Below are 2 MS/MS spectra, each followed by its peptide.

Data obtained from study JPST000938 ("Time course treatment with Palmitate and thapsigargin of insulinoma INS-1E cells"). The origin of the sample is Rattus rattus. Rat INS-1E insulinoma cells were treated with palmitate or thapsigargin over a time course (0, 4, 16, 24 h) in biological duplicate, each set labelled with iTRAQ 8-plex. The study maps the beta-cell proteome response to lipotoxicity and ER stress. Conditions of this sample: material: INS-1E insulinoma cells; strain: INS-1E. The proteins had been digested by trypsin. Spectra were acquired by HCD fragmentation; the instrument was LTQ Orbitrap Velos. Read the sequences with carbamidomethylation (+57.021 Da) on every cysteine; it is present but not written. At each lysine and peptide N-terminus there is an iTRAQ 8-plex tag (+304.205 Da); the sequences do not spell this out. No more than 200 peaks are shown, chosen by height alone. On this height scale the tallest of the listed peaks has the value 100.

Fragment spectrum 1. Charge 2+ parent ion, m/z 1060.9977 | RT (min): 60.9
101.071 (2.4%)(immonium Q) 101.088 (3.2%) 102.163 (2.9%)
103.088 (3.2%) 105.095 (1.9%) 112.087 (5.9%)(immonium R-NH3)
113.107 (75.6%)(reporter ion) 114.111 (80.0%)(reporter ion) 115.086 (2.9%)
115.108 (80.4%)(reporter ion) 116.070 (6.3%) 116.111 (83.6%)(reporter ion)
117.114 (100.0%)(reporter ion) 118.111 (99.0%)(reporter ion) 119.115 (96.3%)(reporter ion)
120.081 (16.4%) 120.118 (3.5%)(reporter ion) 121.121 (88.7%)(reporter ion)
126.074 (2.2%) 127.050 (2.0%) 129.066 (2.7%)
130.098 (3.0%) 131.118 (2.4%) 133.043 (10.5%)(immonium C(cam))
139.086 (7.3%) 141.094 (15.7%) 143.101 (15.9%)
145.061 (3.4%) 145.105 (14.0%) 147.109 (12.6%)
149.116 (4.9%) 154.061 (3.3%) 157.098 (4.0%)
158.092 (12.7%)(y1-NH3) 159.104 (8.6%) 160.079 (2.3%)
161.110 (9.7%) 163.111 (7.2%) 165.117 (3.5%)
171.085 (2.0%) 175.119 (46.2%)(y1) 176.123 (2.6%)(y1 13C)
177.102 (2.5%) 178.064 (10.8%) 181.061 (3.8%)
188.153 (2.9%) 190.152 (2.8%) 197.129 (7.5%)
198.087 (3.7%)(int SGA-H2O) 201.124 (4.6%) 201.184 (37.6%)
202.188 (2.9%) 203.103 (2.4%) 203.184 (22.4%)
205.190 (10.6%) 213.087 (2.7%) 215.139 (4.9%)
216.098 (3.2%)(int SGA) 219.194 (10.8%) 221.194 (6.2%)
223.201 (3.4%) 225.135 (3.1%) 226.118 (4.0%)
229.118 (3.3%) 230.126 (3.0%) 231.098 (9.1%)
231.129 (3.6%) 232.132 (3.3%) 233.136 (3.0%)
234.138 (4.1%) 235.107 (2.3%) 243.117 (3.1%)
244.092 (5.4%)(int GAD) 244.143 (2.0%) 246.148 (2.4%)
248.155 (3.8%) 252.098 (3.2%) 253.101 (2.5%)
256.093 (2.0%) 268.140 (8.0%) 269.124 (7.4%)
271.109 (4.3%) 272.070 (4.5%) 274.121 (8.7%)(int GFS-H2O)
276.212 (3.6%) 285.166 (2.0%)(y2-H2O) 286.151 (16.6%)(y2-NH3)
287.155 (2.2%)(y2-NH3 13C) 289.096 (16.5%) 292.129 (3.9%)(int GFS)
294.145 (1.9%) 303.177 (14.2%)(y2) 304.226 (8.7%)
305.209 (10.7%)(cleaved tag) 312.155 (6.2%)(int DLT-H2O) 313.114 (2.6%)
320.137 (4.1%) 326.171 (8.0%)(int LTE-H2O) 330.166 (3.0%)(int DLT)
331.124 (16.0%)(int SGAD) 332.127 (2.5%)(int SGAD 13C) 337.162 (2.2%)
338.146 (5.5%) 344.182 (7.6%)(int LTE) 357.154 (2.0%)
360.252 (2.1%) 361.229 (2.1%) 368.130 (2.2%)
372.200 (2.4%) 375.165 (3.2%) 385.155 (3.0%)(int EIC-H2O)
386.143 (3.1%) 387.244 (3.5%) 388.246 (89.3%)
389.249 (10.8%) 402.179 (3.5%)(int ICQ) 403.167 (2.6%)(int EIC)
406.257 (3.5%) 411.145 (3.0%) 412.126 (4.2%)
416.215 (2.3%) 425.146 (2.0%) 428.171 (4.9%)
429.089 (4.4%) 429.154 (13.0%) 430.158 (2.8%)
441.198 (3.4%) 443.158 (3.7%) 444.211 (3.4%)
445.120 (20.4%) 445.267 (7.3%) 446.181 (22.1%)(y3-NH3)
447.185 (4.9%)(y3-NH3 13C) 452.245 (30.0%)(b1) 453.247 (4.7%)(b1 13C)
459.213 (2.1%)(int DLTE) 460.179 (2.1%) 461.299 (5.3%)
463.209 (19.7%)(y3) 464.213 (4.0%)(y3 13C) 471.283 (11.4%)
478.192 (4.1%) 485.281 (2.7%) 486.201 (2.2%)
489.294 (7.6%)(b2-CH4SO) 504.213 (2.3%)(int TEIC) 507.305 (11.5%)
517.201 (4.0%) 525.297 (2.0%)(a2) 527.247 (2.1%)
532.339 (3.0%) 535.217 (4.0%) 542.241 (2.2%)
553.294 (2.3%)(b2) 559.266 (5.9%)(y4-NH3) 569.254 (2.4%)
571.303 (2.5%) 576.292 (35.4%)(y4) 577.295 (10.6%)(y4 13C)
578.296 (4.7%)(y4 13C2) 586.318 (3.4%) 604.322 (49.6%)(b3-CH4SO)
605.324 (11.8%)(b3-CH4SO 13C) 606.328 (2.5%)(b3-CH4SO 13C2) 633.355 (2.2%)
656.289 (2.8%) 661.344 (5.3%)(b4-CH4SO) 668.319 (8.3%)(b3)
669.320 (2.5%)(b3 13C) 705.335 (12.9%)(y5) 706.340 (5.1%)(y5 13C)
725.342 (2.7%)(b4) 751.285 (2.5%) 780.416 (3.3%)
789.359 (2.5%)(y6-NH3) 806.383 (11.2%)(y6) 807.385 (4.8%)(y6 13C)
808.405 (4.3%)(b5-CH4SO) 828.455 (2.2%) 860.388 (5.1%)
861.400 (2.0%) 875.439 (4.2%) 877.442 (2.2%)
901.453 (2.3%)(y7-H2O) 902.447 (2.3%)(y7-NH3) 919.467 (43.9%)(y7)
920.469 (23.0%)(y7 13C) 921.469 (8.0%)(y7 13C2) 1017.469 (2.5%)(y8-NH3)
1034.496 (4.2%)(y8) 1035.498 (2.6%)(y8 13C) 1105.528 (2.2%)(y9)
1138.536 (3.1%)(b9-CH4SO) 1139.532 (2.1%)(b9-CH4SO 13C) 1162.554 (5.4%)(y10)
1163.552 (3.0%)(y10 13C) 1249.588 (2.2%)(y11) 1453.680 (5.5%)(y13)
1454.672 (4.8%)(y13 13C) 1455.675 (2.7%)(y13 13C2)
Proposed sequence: M(+15.99)TN(+0.98)GFSGADLTEICQR
Conf.: high, 95%
Calculated mass: 2119.9821 Da; Bond coverage: 15 of 15; Residues the ladder does not order: none

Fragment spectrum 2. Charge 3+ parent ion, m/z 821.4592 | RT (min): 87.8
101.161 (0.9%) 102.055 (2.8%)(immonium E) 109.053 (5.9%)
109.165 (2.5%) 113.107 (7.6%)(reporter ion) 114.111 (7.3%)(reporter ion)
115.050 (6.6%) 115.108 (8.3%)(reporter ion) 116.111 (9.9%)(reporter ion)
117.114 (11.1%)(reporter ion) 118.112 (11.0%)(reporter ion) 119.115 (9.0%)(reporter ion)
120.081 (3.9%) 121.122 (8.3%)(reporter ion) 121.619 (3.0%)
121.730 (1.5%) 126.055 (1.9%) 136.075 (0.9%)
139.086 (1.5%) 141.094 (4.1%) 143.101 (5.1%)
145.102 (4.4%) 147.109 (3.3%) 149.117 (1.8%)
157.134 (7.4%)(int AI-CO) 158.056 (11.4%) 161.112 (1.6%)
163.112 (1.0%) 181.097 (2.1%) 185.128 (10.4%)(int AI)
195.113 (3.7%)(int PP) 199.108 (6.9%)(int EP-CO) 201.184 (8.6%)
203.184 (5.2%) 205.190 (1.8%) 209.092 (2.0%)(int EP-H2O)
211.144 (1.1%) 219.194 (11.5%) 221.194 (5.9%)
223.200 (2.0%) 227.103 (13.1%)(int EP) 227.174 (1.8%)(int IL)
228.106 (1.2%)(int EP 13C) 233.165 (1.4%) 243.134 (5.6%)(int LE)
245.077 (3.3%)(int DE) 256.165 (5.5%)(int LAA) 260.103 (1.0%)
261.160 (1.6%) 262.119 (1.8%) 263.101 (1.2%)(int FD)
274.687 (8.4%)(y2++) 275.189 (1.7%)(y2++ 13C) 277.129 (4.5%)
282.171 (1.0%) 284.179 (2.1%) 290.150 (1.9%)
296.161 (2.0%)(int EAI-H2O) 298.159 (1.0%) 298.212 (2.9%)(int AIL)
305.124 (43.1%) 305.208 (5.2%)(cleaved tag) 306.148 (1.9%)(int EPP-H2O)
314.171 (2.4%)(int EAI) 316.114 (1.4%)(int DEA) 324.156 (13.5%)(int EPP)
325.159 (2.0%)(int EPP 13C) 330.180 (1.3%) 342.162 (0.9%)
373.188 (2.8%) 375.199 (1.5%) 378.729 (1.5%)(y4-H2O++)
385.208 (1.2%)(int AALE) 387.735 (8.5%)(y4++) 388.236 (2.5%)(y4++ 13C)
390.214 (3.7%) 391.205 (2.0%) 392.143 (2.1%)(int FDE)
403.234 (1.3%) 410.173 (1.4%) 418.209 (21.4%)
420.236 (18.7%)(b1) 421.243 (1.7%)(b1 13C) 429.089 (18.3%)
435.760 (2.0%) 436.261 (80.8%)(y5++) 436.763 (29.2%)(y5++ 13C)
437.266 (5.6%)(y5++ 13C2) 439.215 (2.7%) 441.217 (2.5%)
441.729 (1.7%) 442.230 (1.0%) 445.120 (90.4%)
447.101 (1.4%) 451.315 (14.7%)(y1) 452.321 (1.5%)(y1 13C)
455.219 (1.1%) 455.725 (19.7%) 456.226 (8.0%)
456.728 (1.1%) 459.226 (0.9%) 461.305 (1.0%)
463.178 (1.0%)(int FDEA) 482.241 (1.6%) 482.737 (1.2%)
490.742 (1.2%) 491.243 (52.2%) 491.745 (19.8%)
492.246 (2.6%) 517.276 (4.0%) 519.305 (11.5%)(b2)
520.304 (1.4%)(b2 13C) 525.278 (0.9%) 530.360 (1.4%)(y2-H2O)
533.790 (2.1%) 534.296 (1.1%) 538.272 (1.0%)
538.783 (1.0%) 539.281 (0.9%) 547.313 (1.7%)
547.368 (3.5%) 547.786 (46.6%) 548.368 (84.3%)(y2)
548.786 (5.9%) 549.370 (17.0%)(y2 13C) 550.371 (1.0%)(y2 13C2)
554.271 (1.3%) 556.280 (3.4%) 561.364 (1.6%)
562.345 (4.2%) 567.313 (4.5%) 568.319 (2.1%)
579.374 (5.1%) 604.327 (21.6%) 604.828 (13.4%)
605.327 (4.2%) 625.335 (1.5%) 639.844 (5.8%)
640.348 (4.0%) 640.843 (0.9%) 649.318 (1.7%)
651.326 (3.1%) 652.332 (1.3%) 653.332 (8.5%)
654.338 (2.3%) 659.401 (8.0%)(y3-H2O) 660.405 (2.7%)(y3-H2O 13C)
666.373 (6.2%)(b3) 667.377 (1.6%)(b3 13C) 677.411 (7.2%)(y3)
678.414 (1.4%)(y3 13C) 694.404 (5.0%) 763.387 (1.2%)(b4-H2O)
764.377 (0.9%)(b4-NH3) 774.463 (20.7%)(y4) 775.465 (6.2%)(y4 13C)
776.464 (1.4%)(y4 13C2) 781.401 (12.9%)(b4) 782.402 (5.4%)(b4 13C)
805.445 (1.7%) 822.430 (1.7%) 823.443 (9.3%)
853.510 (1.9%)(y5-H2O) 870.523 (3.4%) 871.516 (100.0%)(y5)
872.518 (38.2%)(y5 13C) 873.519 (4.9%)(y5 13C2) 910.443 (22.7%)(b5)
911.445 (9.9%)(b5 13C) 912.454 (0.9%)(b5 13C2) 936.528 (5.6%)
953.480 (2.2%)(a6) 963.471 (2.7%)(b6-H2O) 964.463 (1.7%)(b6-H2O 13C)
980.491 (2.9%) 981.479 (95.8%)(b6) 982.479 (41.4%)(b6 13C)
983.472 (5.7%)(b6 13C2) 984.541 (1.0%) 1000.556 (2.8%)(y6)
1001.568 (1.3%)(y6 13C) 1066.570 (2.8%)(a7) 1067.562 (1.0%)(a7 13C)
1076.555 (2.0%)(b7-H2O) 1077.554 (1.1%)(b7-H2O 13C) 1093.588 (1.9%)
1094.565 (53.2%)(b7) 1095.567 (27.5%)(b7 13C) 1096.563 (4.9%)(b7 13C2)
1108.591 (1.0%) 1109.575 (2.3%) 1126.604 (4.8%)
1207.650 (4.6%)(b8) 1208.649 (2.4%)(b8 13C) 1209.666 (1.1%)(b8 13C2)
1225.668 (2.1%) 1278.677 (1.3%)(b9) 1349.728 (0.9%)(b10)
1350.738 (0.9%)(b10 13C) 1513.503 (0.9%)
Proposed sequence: N(+0.98)VFDEAILAALEPPEPK
Conf.: very high, 99%
Calculated mass: 2461.3566 Da; Bond coverage: 16 of 16; Residues the ladder does not order: none